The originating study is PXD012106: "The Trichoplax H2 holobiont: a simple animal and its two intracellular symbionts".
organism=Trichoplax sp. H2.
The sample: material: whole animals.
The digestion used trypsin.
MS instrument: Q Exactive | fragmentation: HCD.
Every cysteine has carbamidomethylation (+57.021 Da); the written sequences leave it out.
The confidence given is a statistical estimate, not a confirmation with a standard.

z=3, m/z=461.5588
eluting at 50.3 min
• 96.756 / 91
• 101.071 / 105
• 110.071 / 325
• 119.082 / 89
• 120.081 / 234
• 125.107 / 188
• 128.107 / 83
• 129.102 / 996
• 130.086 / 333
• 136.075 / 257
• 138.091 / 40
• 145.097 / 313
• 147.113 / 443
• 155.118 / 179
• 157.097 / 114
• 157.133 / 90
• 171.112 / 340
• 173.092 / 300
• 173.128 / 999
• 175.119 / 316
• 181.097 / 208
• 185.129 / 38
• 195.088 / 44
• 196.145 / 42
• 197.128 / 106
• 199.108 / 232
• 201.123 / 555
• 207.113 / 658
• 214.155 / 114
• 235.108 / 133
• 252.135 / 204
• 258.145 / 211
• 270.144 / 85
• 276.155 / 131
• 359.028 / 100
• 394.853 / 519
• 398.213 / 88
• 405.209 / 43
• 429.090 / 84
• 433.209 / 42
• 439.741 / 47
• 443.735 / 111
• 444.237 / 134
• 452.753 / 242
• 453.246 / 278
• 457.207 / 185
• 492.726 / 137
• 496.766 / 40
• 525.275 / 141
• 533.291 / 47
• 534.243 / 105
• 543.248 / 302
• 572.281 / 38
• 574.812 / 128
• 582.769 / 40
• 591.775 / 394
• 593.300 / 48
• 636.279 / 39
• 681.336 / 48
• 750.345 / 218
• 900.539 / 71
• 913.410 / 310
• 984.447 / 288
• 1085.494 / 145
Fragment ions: 147.11 (y(1) +K) | 276.16 (y(2) +E) | 533.29 (y(4) +KE) | 750.35 (y(6) +GC) | 913.41 (y(7) +Y) | 457.21 (y(7)^2) | 984.45 (y(8) +A) | 492.73 (y(8)^2) | 1085.49 (y(9) +T) | 543.25 (y(9)^2) | 591.78 (y(10)^2 +P) | 394.85 (y(10)^3) | 201.12 (b(2) +LS) | 129.10 (y(1)-H2O) | 130.09 (y(1)-NH3) | 258.15 (y(2)-H2O) | 534.24 (y(9)-H2O^2) | 582.77 (y(10)-H2O^2) | 173.13 (a(2)) | 252.14 (PTA-H2O internal) | 270.14 (PTA internal) | 433.21 (PTAY internal) | 136.08 (imm. Y)
Candidate peptides:
- LSPTAYGCKEEK: 99%
Modifications: only the fixed ones
Formula: C59H95N15O21S
Error: -0.1 ppm
Matched intensity: 53%
Bonds covered: 8 of 11
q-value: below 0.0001
Protein: 6-phosphofructo-2-kinase domain-containing protein (TRIADDRAFT_37504, B3RUK6)
Position in protein: 423-434
Neutral mass: 1381.655 Da
Stretches of unproven order: L1-S2, G7-C8, K9-E10